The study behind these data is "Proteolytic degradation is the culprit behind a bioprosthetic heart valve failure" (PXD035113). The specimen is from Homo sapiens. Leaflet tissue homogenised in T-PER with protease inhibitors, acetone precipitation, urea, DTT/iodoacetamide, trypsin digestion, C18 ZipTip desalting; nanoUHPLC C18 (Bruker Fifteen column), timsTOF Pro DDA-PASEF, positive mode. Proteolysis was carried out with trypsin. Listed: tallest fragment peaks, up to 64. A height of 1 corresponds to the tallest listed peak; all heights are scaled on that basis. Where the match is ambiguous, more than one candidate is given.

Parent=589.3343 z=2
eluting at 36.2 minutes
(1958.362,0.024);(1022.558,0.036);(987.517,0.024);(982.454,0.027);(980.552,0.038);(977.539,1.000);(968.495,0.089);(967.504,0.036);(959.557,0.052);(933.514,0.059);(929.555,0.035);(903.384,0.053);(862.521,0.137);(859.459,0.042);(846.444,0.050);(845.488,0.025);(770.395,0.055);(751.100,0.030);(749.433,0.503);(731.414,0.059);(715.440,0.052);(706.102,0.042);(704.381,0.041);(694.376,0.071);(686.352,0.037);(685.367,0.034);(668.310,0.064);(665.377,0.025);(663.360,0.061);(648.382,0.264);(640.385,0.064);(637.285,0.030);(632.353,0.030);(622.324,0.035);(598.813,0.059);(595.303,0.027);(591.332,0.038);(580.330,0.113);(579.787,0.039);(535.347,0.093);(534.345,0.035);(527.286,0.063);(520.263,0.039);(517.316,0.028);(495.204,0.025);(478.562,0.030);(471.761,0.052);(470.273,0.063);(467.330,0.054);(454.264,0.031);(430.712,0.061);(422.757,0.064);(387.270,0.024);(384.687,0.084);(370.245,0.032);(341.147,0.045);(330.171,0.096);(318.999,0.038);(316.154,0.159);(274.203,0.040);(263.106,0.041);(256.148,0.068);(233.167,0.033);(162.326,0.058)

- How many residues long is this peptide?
  It has 10 residues.

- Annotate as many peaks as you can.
    316.154 b3
  370.245 y3-NH3
  387.270 y3
  422.757 y7-H2O 2+
  517.316 y4-NH3
  534.345 y4
  580.330 precursor-H2O 2+
  648.382 y5
  731.414 y6-H2O
  749.433 y6
  845.488 y7-NH3
  862.521 y7
  977.539 y8

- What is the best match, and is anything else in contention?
  SIDLTNFLVR 0.99